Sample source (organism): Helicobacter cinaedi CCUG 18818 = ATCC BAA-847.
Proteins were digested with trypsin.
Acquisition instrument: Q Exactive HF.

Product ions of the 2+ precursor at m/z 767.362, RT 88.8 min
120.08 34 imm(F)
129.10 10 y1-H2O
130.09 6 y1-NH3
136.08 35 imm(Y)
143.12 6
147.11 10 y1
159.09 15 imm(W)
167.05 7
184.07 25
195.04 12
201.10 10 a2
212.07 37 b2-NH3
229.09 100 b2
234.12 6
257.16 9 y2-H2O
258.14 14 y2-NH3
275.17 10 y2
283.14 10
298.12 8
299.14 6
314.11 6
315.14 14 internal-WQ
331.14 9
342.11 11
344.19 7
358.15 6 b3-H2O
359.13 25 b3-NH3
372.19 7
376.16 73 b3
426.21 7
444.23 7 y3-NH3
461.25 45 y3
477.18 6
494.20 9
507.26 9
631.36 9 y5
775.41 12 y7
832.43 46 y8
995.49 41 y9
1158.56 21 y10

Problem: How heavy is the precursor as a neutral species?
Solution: First m/z − 1.00728, then × 2: 1532.709 Da.

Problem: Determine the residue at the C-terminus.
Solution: K, that is, lysine.

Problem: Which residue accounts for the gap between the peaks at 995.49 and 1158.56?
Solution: Here the gap is 163.07, a match for tyrosine (Y) with its residue mass of 163.06.

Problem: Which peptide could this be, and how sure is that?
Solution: NNFYYGGSGIWQK (confident)

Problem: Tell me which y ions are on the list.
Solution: y1, y2, y3, y5, y7, y8, y9 and y10.

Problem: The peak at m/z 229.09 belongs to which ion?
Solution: That's b2 at m/z 229.09, in other words the first 2 residues (NN), charge 1+.